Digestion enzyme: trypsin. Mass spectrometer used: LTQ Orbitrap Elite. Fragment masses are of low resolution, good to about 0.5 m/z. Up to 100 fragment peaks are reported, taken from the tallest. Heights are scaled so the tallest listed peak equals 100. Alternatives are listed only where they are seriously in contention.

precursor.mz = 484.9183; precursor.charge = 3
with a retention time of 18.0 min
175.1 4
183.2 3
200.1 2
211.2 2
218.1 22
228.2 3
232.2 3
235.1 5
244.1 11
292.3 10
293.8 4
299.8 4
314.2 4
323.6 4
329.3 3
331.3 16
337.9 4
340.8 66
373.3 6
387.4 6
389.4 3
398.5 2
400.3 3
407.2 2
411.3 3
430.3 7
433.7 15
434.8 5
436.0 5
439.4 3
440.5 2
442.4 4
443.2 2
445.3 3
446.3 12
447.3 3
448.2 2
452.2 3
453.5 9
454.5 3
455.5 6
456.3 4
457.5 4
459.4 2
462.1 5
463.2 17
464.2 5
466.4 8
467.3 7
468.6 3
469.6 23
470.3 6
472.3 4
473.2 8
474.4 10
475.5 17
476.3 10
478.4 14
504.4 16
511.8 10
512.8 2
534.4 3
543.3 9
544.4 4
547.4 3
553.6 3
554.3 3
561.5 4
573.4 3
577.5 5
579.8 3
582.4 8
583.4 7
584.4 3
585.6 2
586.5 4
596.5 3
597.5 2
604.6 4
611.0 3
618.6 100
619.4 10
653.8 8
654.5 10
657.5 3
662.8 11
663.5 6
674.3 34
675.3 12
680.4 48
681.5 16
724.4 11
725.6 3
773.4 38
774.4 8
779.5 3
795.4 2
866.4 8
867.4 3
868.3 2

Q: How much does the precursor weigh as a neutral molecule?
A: 1451.733 Da, i.e. (m/z − 1.00728) × 3.

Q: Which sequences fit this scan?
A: ARWEMVPHVEAK [99%]

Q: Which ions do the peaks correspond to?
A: y2 (218.1), y4 (446.3), y5++ (292.3), y6 (680.4), y6++ (340.8), y7 (779.5), b2 (228.2), b4 (543.3), b5 (674.3), b6 (773.4), b8++ (504.4), b10++ (618.6), b11++ (653.8), y4 M+1 (447.3), b4 M+1 (544.4), b5 M+1 (675.3), y6 M+1 (681.5), b6 M+1 (774.4)

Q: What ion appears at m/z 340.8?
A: m/z 340.8: y6++, the last 6 residues (PHVEAK), charge 2+.

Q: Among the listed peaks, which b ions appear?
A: b2, b4, b5, b6, b8, b10 and b11.